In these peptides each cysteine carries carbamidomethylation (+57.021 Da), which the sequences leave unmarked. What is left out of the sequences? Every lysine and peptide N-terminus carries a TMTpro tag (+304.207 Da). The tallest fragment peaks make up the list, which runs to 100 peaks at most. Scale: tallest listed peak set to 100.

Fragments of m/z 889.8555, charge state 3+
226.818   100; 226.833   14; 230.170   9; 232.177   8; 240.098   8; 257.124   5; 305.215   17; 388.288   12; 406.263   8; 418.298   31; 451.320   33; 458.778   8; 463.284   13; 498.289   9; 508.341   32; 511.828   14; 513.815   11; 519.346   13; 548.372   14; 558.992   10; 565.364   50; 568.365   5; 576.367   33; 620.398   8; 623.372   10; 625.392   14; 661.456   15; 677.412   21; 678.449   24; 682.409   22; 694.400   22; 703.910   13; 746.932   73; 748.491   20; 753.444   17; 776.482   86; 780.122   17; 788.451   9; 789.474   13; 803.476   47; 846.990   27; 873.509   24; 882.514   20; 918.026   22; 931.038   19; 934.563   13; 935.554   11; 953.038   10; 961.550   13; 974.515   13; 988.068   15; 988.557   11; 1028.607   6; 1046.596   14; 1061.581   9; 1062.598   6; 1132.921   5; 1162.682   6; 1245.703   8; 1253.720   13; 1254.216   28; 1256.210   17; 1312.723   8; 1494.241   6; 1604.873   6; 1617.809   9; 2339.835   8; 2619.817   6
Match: TGIPDADKVNIQIADGK
How sure: 99%
Modifications: only the fixed ones | Formula: C99[13C]21H202N24[15N]6O36 | Error: +0.8 ppm | Share of listed intensity explained: 24% | Neutral mass: 2666.545 Da | Order taken from the database: P4-D5, A6-D7, N10-I11
Explained peaks: b3 576.367, y1 451.320, y2 508.341, y4 694.400, b12^2 931.038, whole tag 305.215, b9^2 753.444, a3 548.372, y14^2 1046.596, b8^2 703.910, b2 463.284, b7 974.515, y5-H2O 789.474, y6 935.554, y3 623.372, b5 788.451, b1 406.263, y8 1162.682

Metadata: Cleavage enzyme: trypsin. Spectra were acquired on Orbitrap Fusion Lumos.